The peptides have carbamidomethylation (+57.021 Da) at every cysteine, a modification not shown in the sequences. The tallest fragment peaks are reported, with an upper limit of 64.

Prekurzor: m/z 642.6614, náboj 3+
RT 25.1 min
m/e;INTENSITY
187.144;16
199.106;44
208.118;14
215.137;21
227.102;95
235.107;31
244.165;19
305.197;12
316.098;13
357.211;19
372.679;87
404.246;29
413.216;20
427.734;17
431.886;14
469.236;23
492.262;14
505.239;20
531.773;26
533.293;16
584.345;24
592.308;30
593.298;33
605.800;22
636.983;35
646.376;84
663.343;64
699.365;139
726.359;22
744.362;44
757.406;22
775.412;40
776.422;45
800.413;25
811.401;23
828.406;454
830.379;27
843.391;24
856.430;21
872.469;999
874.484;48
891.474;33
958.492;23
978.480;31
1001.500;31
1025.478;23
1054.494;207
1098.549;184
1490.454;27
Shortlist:
1. KLDVGADEPEPELEKEK | 0.99
Molecular formula: C83H136N20O32; Measured neutral mass: 1924.962 Da; Order not shown by the fragments: K1-D3, V4-A6, K15-K17
Ions assigned: 199.106 = int EP-CO; 227.102 = int EP; 357.211 = b3; 404.246 = y3; 427.734 = y7-H2O++; 492.262 = y8-H2O++; 533.293 = y4; 584.345 = b6; 605.800 = y10-NH3++; 636.983 = precursor-NH3+++; 646.376 = y5; 699.365 = b7; 726.359 = int PELEKE; 757.406 = y6-H2O; 775.412 = y6; 800.413 = a8; 828.406 = b8; 872.469 = y7; 1001.500 = y8; 1054.494 = b10; 1098.549 = y9

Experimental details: Biological source: Drosophila melanogaster. Experimental condition: strain: S2 cells; material: nuclear extract; extract: immunoprecipitation eluate. Enzyme: trypsin. The data come from Orbitrap Fusion Lumos.